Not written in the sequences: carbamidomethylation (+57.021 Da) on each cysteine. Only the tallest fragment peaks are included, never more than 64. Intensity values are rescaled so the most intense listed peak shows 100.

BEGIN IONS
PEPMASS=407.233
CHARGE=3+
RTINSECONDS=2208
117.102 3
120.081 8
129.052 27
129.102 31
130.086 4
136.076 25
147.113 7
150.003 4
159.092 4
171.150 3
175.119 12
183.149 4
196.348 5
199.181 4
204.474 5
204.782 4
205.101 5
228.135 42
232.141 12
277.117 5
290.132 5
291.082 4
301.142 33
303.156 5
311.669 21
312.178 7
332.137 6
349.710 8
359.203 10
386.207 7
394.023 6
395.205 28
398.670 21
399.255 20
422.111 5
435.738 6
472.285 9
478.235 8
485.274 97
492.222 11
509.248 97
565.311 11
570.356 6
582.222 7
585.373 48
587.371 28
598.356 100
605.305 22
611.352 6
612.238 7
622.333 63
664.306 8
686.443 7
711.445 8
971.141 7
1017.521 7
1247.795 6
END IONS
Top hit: KGAEVILNYGR
ID confidence: very high
Formula: C54H90N16O16; Monoisotopic mass: 1218.6721 Da; Cleavages seen: 7 of 10
Peak annotations:
y1: 175.119
y2: 232.141
y3: 395.205
y4: 509.248
y5: 622.333
y5++: 311.669
b4: 386.207
b5: 485.274
b6: 598.356
b7: 711.445
y4-NH3: 492.222
y5-NH3: 605.305
y5-NH3++: 303.156
LN internal: 228.135
Y immonium: 136.076

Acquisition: Derived from Homo sapiens. The protein sample was treated with trypsin for digestion. Method used for fragmentation: HCD.